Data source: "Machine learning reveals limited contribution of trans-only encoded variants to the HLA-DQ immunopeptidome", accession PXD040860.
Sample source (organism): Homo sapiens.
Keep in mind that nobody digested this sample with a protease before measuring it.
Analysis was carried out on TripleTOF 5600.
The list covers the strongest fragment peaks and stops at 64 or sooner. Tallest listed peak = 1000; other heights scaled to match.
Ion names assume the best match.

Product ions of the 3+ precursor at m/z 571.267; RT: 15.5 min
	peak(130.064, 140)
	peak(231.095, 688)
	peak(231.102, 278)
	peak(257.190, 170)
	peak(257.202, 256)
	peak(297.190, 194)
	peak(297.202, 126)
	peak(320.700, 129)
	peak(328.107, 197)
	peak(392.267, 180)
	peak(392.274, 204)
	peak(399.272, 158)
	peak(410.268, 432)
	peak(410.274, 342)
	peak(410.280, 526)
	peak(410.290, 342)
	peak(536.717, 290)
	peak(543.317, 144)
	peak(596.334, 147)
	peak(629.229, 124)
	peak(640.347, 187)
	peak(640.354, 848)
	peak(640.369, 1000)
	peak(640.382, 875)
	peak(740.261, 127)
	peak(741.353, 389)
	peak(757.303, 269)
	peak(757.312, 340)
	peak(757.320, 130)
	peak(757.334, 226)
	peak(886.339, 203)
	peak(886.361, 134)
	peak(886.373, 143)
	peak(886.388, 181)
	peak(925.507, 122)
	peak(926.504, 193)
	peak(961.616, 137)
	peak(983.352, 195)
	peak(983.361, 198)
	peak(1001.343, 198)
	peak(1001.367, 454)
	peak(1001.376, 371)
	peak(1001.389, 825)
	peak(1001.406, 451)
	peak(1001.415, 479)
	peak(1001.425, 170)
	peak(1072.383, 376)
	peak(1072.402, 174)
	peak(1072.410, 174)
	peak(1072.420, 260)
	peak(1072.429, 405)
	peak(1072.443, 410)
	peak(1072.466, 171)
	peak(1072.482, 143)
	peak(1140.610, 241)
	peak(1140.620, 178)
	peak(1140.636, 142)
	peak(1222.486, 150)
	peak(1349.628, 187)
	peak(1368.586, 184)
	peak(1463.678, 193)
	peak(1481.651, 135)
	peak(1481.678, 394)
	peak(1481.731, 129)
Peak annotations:
| m/z | ion |
|---|---|
| 231.095 | y_2 +PD |
| 543.317 | y_5 +AKI |
| 640.369 | y_6 +P |
| 757.312 | b_6 |
| 886.361 | b_7 +E |
| 1001.389 | b_8 +D |
| 1072.420 | b_9 +A |
| 536.717 | b_9++ |
| 1481.678 | b_13 |
| 741.353 | b_13++ |
| 1463.678 | b_13-H2O |
| 297.190 | PAK internal |
| 410.280 | PAKI internal |
| 629.229 | PDDWD internal |
Proposed peptide: KPDDWDEDAPAKIPD [0.99]
PTMs: none
Elemental formula: C75H110N18O28
Cleavages seen: 6 of 14
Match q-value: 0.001
Protein: Calnexin (CANX, P27824)
Location: 300-314
Precursor neutral mass: 1710.779 Da
Order taken from the database: K1-D6, A11-I13, P14-D15